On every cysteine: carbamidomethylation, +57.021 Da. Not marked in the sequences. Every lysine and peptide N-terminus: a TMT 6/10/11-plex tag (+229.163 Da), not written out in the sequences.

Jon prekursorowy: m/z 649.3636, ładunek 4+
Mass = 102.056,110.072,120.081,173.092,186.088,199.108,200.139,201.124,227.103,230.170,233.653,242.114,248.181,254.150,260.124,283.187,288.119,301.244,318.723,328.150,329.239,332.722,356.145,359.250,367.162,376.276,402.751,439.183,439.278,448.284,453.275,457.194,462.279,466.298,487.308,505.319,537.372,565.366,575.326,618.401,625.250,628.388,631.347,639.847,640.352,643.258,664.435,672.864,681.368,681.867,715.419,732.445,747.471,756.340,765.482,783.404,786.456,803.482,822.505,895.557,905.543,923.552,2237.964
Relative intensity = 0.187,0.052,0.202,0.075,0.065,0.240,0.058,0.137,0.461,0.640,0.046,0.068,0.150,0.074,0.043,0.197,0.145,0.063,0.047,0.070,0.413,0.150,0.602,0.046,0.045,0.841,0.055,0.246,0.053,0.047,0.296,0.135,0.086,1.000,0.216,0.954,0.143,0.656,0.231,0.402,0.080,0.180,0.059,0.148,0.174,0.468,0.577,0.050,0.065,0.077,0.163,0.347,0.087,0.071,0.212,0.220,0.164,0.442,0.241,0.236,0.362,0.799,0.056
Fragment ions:
- y1 +K, 376.28
- y2 +E, 505.32
- y3 +L, 618.40
- y4 +N, 732.45
- y5 +A, 803.48
- b1 +V, 329.24
- b2 +H, 466.30
- b2 2+, 233.65
- b3 +V, 565.37
- b3 2+, 283.19
- b4 +V, 664.44
- b4 2+, 332.72
- b5 +T, 765.48
- b6 +G, 822.51
- b7 +T, 923.55
- b7 2+, 462.28
- b9 2+ +PE, 575.33
- b10 2+ +E, 639.85
- b13 2+ +TAD, 783.40
- y1-NH3, 359.25
- y2-H2O, 487.31
- y4-NH3, 715.42
- y5-NH3, 786.46
- b2-H2O, 448.28
- b5-H2O, 747.47
- b6-H2O 2+, 402.75
- b7-H2O, 905.54
- b7-H2O 2+, 453.28
- b11-H2O 2+, 681.37
- a1, 301.24
- a3, 537.37
- a7, 895.56
- int. TA, 173.09
- int. AN, 186.09
- int. TP, 199.11
- int. VT, 201.12
- int. PE, 227.10
- int. TGT-H2O, 242.11
- int. TGT, 260.12
- int. TAD, 288.12
- int. TPE, 328.15
- int. PEE, 356.15
- int. TPEE, 457.19
- int. PEETAD, 643.26
- immonium E, 102.06
- immonium H, 110.07
- whole tag, 230.17
- b10 2+ 13C, 640.35
- b11-H2O 2+ 13C, 681.87
Leading candidate: VHVVTGTPEETADLLANLEK
Conf.: confident, 99%
PTMs: only the fixed ones
Formula: C109[13C]8H194N26[15N]2O37
Calculated mass: 2593.4369 Da
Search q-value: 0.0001
Species: Danio rerio
Measured neutral mass: 2593.425 Da
Stretches of unproven order: P8-E9, T11-D13

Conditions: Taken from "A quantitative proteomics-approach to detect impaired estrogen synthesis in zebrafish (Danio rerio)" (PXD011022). This one is from Danio rerio. Experimental condition: material: liver; time: 21 days exposure. The digestion used trypsin. Instrument of acquisition: Q Exactive.